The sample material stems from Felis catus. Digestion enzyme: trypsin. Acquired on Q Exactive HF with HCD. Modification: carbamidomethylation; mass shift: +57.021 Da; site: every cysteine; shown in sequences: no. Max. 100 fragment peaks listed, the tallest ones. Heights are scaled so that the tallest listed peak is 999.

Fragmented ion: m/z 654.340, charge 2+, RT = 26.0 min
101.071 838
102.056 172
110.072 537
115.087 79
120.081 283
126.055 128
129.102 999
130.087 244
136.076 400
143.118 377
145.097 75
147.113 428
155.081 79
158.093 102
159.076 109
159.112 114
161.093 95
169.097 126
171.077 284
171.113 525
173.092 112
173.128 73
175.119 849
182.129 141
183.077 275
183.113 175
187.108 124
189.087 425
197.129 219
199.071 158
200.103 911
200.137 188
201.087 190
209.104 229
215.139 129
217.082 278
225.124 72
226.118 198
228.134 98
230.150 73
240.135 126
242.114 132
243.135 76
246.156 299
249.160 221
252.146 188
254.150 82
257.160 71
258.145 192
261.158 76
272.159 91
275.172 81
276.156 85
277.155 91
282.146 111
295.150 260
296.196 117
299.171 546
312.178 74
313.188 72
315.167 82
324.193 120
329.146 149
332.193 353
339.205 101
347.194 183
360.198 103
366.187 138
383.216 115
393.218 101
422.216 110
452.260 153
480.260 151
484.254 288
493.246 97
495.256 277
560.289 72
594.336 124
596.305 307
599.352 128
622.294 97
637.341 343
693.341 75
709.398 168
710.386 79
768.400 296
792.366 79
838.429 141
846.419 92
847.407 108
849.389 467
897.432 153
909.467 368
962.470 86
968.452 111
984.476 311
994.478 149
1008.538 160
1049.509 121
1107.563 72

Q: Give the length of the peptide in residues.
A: 12 amino acid residues.

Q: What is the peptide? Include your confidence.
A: (pyro)-QLVSEGNIHAEK 0.99

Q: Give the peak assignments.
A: 147.11 [y(1) +K], 276.16 [y(2) +E], 347.19 [y(3) +A], 484.25 [y(4) +H], 768.40 [y(7) +GNI], 984.48 [y(9) +SE], 225.12 [b(2) +(pyro)-QL], 324.19 [b(3) +V], 129.10 [y(1)-H2O], 130.09 [y(1)-NH3], 258.15 [y(2)-H2O], 393.22 [b(4)-H2O], 197.13 [a(2)], 296.20 [a(3)], 101.07 [imm Q], 102.06 [imm E], 110.07 [imm H]
Looks chimeric with: VAQVAEITYGQK/2 at m/z 653.84, with 171.11 [b(2)], 275.17 [y(2)], 299.17 [b(3)], 332.19 [y(3)], 495.26 [y(4)], 596.31 [y(5)], 838.43 [y(7)], 909.47 [y(8)], 1008.54 [y(9)]